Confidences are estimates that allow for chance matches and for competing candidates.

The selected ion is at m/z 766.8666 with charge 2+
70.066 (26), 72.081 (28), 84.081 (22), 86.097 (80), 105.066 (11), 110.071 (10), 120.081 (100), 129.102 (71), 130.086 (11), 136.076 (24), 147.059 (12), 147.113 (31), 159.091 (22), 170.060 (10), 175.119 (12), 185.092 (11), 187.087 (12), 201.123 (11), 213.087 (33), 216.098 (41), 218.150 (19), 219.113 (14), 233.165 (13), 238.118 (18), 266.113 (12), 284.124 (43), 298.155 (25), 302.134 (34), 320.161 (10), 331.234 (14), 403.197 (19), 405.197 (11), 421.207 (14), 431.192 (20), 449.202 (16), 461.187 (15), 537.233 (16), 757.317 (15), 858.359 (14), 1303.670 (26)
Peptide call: ETAFILTGYC(pam)TDK
Match probability: 0.99
Modifications: propionamide on C10
Elemental formula: C68H105N15O23S
Backbone bonds with an ion: 6 of 12
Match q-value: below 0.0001
Stretches of unproven order: E1-A3, G8-Y9, C10-D12
Peak assignments:
| m/z | ion |
|---|---|
| 147.113 | y1 |
| 537.233 | y4 |
| 757.317 | y6 |
| 858.359 | y7 |
| 302.134 | b3 |
| 449.202 | b4 |
| 129.102 | y1-H2O |
| 130.086 | y1-NH3 |
| 213.087 | b2-H2O |
| 284.124 | b3-H2O |
| 431.192 | b4-H2O |
| 421.207 | a4 |
| 219.113 | int AF |
| 320.161 | int TAF |
| 84.081 | imm. K-NH3 |
| 86.097 | imm. L/I |
| 120.081 | imm. F |
| 136.076 | imm. Y |

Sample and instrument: Sample from Homo sapiens. Recorded for this sample: strain: SH-SY5Y; material: cell lysate tryptic digest (pooled, untreated cells); treatment: none (unconverted control digest); dose: none. Proteins were digested with trypsin. Data acquired on Q Exactive.